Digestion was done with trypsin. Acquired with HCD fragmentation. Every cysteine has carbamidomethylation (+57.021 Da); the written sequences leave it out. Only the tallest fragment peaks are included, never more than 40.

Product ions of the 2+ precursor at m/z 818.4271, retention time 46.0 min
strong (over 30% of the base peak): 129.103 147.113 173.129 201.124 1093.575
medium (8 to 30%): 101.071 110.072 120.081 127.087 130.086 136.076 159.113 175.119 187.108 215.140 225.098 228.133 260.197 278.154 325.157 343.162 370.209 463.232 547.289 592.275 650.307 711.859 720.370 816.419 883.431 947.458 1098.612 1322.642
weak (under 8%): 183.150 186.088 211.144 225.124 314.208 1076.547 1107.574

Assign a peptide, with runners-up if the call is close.
TVINDPLYKENAMK
Posterior probability: 99%
Runners-up: -

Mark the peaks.
| m/z | ion |
|---|---|
| 147.11 | y1 |
| 278.15 | y2 |
| 463.23 | y4 |
| 592.28 | y5 |
| 720.37 | y6 |
| 883.43 | y7 |
| 1093.58 | y9 |
| 547.29 | y9²⁺ |
| 1322.64 | y11 |
| 201.12 | b2 |
| 314.21 | b3 |
| 129.10 | y1-H2O |
| 130.09 | y1-NH3 |
| 1076.55 | y9-NH3 |
| 173.13 | a2 |
| 183.15 | internal PL-CO |
| 186.09 | internal NA |
| 211.14 | internal PL |
| 228.13 | internal IN |
| 343.16 | internal IND |
| 136.08 | immonium Y |